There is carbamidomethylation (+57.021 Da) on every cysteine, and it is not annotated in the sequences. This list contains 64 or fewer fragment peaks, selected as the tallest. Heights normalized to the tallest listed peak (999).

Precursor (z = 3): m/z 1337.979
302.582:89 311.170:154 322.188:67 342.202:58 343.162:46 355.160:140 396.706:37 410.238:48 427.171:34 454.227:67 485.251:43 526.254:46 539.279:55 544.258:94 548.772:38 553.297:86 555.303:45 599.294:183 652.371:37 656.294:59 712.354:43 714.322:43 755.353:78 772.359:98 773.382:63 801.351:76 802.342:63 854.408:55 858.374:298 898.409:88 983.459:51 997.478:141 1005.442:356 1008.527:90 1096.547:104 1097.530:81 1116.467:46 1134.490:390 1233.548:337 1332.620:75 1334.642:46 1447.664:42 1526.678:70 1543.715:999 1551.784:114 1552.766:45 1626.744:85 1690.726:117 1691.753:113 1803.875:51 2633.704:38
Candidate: IEVSDPAADVVVENLVIESDNLM(+15.99)PNVVEFGSDNYFR
Certainty: 99%
Chemical formula: C176H271N43O62S | Calculated mass: 4010.9095 Da | Bond coverage: 19 of 35 | Protein: Uncharacterized protein (ASPBRDRAFT_119451, A0A1L9USW0) | Position in protein: 505-540 | Organism: Aspergillus brasiliensis | Residues whose order the peaks leave open: I1-V3, S4-D5, P6-A7, A8-D9, V12-L15, V16-L22, P24-N25, F35-R36
Peak assignments: int(PNV) at 311.170, y2+ at 322.188, b3+ at 342.202, int(VEN) at 343.162, int(DPAA) at 355.160, int(PNVV) at 410.238, int(PAADV) at 454.227, y3+ at 485.251, b5-H2O+ at 526.254, int(PNVVE) at 539.279, b5+ at 544.258, int(PAADVV) at 553.297, y4+ at 599.294, b7+ at 712.354, y5+ at 714.322, y13++ at 772.359, y6+ at 801.351, y7+ at 858.374, b9+ at 898.409, b10+ at 997.478, y8+ at 1005.442, b11+ at 1096.547, y9-H2O+ at 1116.467, y9+ at 1134.490, y10+ at 1233.548, y11+ at 1332.620, y13-NH3+ at 1526.678, y13+ at 1543.715, b15+ at 1551.784, y14-CH4SO+ at 1626.744, y14+ at 1690.726

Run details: The sample was sourced from Aspergillus brasiliensis CBS 101740. Experimental condition: strain: CBS 101740; material: conidia; treatment: untreated control; dose: 0 J/cm2. Digestion was done with trypsin. The data come from Q Exactive HF.